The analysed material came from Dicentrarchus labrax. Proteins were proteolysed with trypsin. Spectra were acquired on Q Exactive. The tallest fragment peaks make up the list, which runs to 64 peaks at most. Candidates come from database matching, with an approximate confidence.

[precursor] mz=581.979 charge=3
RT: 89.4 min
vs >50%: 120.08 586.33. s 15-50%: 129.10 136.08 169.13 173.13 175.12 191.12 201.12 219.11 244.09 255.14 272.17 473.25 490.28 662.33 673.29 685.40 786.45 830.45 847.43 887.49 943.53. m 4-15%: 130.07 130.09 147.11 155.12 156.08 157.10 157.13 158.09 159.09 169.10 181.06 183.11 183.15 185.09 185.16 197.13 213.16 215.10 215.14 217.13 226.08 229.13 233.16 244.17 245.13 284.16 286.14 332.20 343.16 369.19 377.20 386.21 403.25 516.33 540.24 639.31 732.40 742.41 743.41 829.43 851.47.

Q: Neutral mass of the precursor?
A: 1742.915 Da, where the mass equals 3 times (m/z − 1.00728).

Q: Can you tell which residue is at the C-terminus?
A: R = arginine.

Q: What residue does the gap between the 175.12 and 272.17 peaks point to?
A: A residue mass of 97.05, that of proline (P), matches the observed gap of 97.05.

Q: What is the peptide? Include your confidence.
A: {"VDQAGSVSITTVLSNPR": "near certain"}

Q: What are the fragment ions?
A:
- y1-NH3, 158.09
- y1, 175.12
- b2, 215.10
- y2-NH3, 255.14
- y2, 272.17
- b3, 343.16
- y3-NH3, 369.19
- y3, 386.21
- y4, 473.25
- b6-H2O, 540.24
- y5, 586.33
- b7-H2O, 639.31
- y6, 685.40
- y7, 786.45
- y8, 887.49